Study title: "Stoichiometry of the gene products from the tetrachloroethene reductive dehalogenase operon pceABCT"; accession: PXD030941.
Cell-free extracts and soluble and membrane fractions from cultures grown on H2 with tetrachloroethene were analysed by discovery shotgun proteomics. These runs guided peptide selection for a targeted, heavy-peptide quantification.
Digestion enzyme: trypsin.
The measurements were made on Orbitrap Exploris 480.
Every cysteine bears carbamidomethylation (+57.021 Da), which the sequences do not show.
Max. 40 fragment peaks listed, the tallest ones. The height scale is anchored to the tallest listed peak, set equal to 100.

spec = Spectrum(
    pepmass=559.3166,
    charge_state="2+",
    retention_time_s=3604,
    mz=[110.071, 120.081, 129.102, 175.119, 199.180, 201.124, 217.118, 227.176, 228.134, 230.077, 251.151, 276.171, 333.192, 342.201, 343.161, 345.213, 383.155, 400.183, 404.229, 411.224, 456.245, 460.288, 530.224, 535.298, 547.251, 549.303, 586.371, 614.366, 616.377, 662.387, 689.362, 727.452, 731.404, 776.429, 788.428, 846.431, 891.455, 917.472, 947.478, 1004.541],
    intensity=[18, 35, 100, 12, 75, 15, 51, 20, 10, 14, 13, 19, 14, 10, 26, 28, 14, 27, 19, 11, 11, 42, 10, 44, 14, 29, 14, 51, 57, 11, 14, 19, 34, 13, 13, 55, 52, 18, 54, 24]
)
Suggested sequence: ILDNLGFKPT (99%)
Chemical formula: C52H84N12O15
Precursor mass error: +0.7 ppm
Backbone bonds with an ion: 7 of 9
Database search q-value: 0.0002
Neutral mass: 1116.619 Da
Fragment matches: 120.081 imm. F; 199.180 a2; 217.118 y2; 227.176 b2; 333.192 int(GFK); 342.201 b3; 343.161 int(LDN); 345.213 y3; 400.183 int(DNLG); 456.245 b4; 549.303 y5; 662.387 y6; 776.429 y7; 891.455 y8; 1004.541 y9